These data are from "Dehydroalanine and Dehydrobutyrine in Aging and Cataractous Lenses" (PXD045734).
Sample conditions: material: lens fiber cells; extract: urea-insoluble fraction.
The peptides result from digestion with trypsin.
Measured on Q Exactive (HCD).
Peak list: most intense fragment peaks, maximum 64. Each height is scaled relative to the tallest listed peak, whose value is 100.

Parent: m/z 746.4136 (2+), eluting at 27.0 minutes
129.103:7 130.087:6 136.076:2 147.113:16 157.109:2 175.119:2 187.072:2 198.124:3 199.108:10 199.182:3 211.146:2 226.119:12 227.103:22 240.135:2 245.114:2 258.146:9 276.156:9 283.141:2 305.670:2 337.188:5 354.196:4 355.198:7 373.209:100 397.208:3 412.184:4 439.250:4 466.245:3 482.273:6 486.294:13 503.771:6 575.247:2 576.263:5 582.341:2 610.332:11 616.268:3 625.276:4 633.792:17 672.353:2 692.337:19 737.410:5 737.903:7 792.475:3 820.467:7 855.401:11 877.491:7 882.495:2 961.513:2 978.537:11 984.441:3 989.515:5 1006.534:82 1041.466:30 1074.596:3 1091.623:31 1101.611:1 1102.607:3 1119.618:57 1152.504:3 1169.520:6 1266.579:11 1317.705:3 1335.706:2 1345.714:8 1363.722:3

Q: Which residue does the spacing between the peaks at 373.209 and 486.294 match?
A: The peaks are 113.085 apart, matching leucine or isoleucine (L/I) with residue mass 113.084.

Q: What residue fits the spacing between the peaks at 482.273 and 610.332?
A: The spacing of 128.059 matches glutamine (Q), whose residue mass is 128.059.

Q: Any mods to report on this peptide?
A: None to report.

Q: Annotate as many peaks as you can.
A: 147.113 is y1 +K; 276.156 is y2 +E; 373.209 is y3 +P; 486.294 is y4 +I; 672.353 is y6 +GE; 882.495 is y8 +PL; 482.273 is b4; 610.332 is b5 +Q; 354.196 is b6^2 +P; 820.467 is b7 +L; 877.491 is b8 +G; 439.250 is b8^2; 1006.534 is b9 +E; 503.771 is b9^2; 1119.618 is b10 +I; 1345.714 is b12 +PE; 129.103 is y1-H2O; 130.087 is y1-NH3; 258.146 is y2-H2O; 355.198 is y3-H2O; 1317.705 is y12-H2O; 989.515 is b9-NH3; 1101.611 is b10-H2O; 582.341 is a5; 792.475 is a7; 978.537 is a9; 1091.623 is a10; 737.410 is precursor-H2O^2; 737.903 is precursor-NH3^2; 187.072 is GE internal; 198.124 is QP-CO internal; 199.108 is PE-CO internal; 211.146 is PL internal; 226.119 is QP internal; 227.103 is PE internal; 397.208 is PLGE internal

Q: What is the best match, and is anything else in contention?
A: RPVEQPLGEIPEK (confident, 99%)